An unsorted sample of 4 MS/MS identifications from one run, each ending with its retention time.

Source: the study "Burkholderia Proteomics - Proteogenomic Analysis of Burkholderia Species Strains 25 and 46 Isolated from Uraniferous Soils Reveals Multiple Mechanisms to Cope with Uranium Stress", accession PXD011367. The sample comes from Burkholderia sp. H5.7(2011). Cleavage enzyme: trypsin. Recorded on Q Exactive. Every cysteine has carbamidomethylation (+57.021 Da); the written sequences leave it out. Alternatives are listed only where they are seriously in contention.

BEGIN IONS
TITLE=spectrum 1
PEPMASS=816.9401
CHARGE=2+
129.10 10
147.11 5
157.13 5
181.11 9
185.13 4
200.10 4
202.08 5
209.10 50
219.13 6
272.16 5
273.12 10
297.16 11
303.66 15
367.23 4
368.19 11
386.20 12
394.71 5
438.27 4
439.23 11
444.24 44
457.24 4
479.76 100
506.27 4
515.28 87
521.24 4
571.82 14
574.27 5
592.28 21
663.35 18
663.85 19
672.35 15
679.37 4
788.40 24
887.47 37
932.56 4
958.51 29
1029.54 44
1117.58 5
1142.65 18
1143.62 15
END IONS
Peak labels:
- 219.13: y2 +LS
- 209.10: b2 +HA
- 521.24: b6
- 592.28: b7 +A
- 788.40: b9 +PV
- 394.71: b9^2
- 887.47: b10 +V
- 444.24: b10^2
- 958.51: b11 +A
- 479.76: b11^2
- 1029.54: b12 +A
- 515.28: b12^2
- 571.82: b13^2 +L
- 672.35: b15^2 +NS
- 272.16: y3-H2O
- 574.27: b7-H2O
- 506.27: b12-H2O^2
- 663.35: b15-H2O^2
- 663.85: b15-NH3^2
- 181.11: a2
- 157.13: AL-CO internal
- 185.13: AL internal
- 202.08: NS internal
- 273.12: NSA internal
- 297.16: APAG internal
- 367.23: APVV internal
- 386.20: ALNS internal
Assignment: HAPAGSAPVVAALNSALS [99%]
Retention time: 47.1 min

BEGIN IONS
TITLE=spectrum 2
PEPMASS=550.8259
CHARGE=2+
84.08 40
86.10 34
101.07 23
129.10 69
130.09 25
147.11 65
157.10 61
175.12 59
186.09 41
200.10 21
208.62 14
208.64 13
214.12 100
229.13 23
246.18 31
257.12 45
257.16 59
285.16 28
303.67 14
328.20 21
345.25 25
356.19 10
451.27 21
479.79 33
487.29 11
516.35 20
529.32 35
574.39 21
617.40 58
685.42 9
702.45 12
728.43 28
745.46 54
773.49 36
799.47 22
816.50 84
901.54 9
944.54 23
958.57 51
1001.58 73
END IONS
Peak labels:
- 147.11: y1 +K
- 246.18: y2 +V
- 345.25: y3 +V
- 516.35: y4 +K[Carbamyl]
- 617.40: y5 +T
- 745.46: y6 +Q
- 816.50: y7 +A
- 944.54: y9 +GA
- 1001.58: y10 +G
- 157.10: b2 +VG
- 214.12: b3 +G
- 285.16: b4 +A
- 356.19: b5 +A
- 130.09: y1-NH3
- 728.43: y6-NH3
- 799.47: y7-NH3
- 129.10: a2
- 257.16: a4
- 328.20: a5
- 186.09: GGA internal
- 200.10: AQ internal
- 257.12: GGAA internal
- 84.08: imm K-NH3
- 101.07: imm Q
Assignment: VGGAAQTK[Carbamyl]VVK [90%]
Retention time: 22.6 min

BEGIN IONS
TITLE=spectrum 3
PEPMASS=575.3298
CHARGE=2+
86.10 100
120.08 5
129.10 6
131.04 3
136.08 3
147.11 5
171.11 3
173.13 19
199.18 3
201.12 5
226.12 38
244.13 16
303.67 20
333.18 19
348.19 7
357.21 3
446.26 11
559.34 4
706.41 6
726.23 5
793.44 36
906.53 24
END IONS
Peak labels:
- 147.11: y1 +K
- 333.18: y3 +GE
- 446.26: y4 +L
- 559.34: y5 +L
- 706.41: y6 +F
- 793.44: y7 +S
- 906.53: y8 +L
- 131.04: b1 +[Carbamyl]-S
- 244.13: b2 +I
- 357.21: b3 +L
- 129.10: y1-H2O
- 226.12: b2-H2O
- 171.11: LG internal
- 173.13: LS-CO internal
- 201.12: LS internal
- 348.19: LSF internal
- 86.10: imm L/I
- 120.08: imm F
Assignment: [Carbamyl]-SILSFLLGEK [90%]
Retention time: 61.9 min

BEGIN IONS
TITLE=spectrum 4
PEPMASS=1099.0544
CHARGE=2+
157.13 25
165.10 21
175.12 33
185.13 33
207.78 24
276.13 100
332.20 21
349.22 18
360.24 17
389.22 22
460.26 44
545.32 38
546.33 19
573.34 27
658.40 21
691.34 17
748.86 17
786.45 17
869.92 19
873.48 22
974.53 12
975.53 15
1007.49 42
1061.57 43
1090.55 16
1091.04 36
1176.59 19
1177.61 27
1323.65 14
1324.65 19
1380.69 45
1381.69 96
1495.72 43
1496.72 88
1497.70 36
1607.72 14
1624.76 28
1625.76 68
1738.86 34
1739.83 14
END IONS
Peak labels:
- 175.12: y1 +R
- 360.24: y3 +GK
- 545.32: y5 +GQ
- 658.40: y6 +L
- 786.45: y8 +GA
- 873.48: y9 +S
- 974.53: y10 +T
- 1061.57: y11 +S
- 1176.59: y12 +D
- 1323.65: y13 +F
- 1380.69: y14 +G
- 1495.72: y15 +N[Deamidated]
- 1624.76: y16 +E
- 185.13: b2 +AI
- 332.20: b3 +F
- 460.26: b4 +Q
- 573.34: b5 +L
- 1607.72: y16-NH3
- 157.13: a2
- 1090.55: prec-NH3^2
- 276.13: FQ internal
- 389.22: IFQ internal
- 975.53: y10 isotope
- 1324.65: y13 isotope
Assignment: AIFQLEN[Deamidated]GFDSTSGALGQGKR [90%]
Retention time: 43.5 min